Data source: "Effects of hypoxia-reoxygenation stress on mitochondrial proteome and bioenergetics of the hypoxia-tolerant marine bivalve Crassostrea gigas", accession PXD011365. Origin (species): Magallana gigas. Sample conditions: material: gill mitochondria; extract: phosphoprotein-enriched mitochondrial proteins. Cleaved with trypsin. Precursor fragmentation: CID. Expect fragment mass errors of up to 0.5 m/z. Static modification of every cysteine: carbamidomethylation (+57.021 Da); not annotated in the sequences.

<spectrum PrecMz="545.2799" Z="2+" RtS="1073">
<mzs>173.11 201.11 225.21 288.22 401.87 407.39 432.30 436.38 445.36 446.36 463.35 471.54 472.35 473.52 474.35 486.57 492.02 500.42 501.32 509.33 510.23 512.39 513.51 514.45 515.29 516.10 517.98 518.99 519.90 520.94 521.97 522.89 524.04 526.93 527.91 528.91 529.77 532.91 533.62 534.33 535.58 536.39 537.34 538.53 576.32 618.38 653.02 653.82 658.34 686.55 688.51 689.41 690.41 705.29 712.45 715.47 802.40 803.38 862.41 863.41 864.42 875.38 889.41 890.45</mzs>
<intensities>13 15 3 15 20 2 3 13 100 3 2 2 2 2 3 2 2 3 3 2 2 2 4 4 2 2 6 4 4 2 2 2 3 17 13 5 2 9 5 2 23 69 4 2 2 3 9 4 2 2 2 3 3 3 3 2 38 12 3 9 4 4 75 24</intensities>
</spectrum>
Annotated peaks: y4 (432.30), y6 (618.38), y7 (705.29), y8 (802.40), y8++ (401.87), y9 (889.41), y9++ (445.36), b2 (201.11), b3 (288.22), b5 (472.35), b7 (658.34), y9-H2O++ (436.38), a2 (173.11), precursor-H2O++ (536.39), y8 isotope (803.38), y9 isotope (890.45)
Ranked matches:
* TVSPSGEGTVR [almost certain, 99%]
PTMs: none | Formula: C44H76N14O18 | Calculated monoisotopic mass: 1088.5462 Da | Precursor mass error: -0.9 ppm | Share of listed intensity explained: 67% | Bonds covered: 5 of 10 | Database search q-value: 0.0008 | Precursor neutral mass: 1088.545 Da | Order not fixed by the main ion series: T1-V2, G6-E7, G8-R11